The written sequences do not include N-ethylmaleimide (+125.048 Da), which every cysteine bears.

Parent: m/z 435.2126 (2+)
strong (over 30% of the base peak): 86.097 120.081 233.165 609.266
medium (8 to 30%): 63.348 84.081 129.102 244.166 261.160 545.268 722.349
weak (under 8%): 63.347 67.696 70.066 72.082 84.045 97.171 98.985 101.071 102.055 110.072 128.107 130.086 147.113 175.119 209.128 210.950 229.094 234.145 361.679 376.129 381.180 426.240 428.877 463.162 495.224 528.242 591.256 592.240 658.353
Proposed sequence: FINNM(ox)SK
Confidence: very high, 99%
Molecular formula: C37H60N10O12S
Precursor mass error: -0.7 ppm
Cleavages seen: 6 of 6
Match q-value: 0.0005
Protein match: DNA topoisomerase 2 (Top2, P15348)
Residues: 379-385
Species: Drosophila melanogaster
Neutral mass: 868.411 Da
Stretches of unproven order: none
Annotated peaks: 84.081: imm. K-17, 86.097: imm. L/I, 120.081: imm. F, 129.102: y1-18, 130.086: y1-17, 147.113: y1, 229.094: internal NN, 233.165: a2, 234.145: y2, 261.160: b2, 361.679: y6^2+, 376.129: internal NNM(ox), 381.180: y3, 463.162: internal NNM(ox)S, 495.224: y4, 545.268: y5-64, 591.256: y5-18, 592.240: y5-17, 609.266: y5, 658.353: y6-64, 722.349: y6

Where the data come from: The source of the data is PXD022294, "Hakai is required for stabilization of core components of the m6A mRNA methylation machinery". Sample organism: Drosophila melanogaster. Sample conditions: strain: S2R+; material: cells; genotype: control knockdown (lacZ dsRNA). Proteolysis was carried out with trypsin. MS instrument: Q Exactive Plus | fragmentation: HCD.